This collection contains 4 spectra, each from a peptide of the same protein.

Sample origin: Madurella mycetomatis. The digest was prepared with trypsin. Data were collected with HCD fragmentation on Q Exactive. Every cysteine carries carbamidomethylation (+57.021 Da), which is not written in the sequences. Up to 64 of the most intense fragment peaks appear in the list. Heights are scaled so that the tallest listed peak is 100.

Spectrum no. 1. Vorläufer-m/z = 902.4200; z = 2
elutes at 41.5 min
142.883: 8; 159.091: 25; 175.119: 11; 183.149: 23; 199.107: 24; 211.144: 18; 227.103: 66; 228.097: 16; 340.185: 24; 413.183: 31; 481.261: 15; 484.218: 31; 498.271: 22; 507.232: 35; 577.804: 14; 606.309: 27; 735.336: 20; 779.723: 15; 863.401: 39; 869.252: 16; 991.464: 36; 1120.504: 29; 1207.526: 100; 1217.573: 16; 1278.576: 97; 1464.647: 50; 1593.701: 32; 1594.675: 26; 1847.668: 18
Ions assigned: {"y1+ +R": 175.119, "y4+ +TCA": 507.232, "y6+ +EV": 735.336, "y7+ +Q": 863.401, "y8+ +Q": 991.464, "y9+ +E": 1120.504, "y10+ +S": 1207.526, "y11+ +A": 1278.576, "y12+ +W": 1464.647, "y13+ +E": 1593.701, "b2+ +LP": 211.144, "b3+ +E": 340.185, "a2+": 183.149, "int(PE-CO)": 199.107, "int(PE)": 227.103, "int(PEW)": 413.183, "int(PEWA)": 484.218, "immonium W": 159.091}
Possible identities:
1) LPEWASEQQEVTCAR [99%]

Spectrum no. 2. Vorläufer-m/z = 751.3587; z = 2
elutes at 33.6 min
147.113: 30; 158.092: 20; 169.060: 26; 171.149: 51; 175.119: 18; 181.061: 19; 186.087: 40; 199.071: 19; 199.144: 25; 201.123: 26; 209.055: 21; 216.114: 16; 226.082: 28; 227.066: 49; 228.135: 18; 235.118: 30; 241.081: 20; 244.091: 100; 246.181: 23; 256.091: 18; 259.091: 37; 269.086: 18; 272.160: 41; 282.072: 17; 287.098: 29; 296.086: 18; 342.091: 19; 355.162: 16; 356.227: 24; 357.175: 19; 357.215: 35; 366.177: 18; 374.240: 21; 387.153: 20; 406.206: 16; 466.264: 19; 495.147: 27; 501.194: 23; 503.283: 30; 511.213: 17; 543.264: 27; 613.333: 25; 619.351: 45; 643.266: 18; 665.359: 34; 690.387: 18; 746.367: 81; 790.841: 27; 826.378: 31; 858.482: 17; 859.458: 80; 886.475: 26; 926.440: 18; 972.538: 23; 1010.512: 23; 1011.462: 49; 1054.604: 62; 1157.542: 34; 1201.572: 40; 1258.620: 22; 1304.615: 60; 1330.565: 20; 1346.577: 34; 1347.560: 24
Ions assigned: {"y1+ +K": 147.113, "y2+ +V": 246.181, "y3+ +Q": 374.240, "y4+ +E": 503.283, "y6+ +NE": 746.367, "y7+ +L": 859.458, "y8+ +L": 972.538, "y11+ +DGN": 1258.620, "b2+ +DQ": 244.091, "b6+": 643.266, "y3-H2O+": 356.227, "y3-NH3+": 357.215, "b2-H2O+": 226.082, "b2-NH3+": 227.066, "b3-NH3+": 342.091, "int(DGN)": 287.098, "int(LNE)": 357.175, "int(EEQ)": 387.153, "int(NEEQ)": 501.194}
Possible identities:
1) DQDGNLLNEEQVK [99%]

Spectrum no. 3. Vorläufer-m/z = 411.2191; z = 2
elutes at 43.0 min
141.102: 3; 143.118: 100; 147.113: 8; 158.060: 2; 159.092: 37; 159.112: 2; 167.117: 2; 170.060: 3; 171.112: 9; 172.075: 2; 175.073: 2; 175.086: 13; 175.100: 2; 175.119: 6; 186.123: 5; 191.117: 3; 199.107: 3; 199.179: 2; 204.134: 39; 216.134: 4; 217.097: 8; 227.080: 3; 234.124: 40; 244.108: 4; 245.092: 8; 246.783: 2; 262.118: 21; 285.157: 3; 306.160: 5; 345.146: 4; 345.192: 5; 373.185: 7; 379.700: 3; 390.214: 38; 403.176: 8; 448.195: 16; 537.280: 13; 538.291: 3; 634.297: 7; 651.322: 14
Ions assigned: {"y1+ +K": 147.113, "y2+ +G": 204.134, "y3+ +W": 390.214, "y4+ +F": 537.280, "y5+ +N": 651.322, "b2+ +GI": 171.112, "b3+ +N": 285.157, "y2-H2O+": 186.123, "y3-NH3+": 373.185, "y5-NH3+": 634.297, "a2+": 143.118, "int(NF-CO)": 234.124, "int(WG)": 244.108, "int(NF)": 262.118, "int(NFW)": 448.195, "immonium W": 159.092}
Possible identities:
1) GINFWGK [99%]

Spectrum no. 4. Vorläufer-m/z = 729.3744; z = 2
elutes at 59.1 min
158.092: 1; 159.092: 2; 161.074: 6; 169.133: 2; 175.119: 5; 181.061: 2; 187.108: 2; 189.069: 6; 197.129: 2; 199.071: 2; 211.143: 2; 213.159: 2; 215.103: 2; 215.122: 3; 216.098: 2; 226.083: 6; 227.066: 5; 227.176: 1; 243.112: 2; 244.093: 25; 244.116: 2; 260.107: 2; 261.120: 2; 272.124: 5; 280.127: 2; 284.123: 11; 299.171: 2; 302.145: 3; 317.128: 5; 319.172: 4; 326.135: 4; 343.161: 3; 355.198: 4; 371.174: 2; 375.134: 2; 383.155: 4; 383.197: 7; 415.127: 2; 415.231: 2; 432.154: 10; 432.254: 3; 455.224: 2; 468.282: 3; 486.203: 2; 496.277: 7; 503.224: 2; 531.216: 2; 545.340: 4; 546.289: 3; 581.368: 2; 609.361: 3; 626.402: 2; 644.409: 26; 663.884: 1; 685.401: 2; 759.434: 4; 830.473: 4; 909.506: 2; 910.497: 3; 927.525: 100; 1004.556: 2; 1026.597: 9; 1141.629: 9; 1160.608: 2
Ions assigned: {"y1+ +R": 175.119, "y3+ +GS": 319.172, "y4+ +L": 432.254, "y5+ +L": 545.340, "y6+ +V": 644.409, "y7+ +D": 759.434, "y8+ +A": 830.473, "y9+ +P": 927.525, "y10+ +V": 1026.597, "y11+ +D": 1141.629, "b2+ +GM": 189.069, "b3+ +Q": 317.128, "b4+ +D": 432.154, "y1-NH3+": 158.092, "y3-NH3+": 302.145, "y4-NH3+": 415.231, "y6-H2O+": 626.402, "y9-H2O+": 909.506, "y9-NH3+": 910.497, "b4-NH3+": 415.127, "a2+": 161.074, "int(VP-CO)": 169.133, "int(DV-CO)": 187.108, "int(VP)": 197.129, "int(VL)": 213.159, "int(DV)": 215.103, "int(QD-CO)": 216.098, "int(LL)": 227.176, "int(QD)": 244.093, "int(MQ)": 260.107, "int(PAD)": 284.123, "int(QDV)": 343.161, "int(MQD)": 375.134, "int(PADVL)": 496.277, "int(PADVLL)": 609.361}
Possible identities:
1) GMQDVPADVLLGSR [99%]

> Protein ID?
Dolichyl-phosphate-mannose--protein mannosyltransferase (MMYC01_206381, A0A175W0P5).

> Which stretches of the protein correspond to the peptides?
GMQDVPADVLLGSR (311-324), LPEWASEQQEVTCAR (490-504), GINFWGK (574-580), DQDGNLLNEEQVK (821-833).

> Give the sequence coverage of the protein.
Sequence coverage: 49/929 residues, 5%.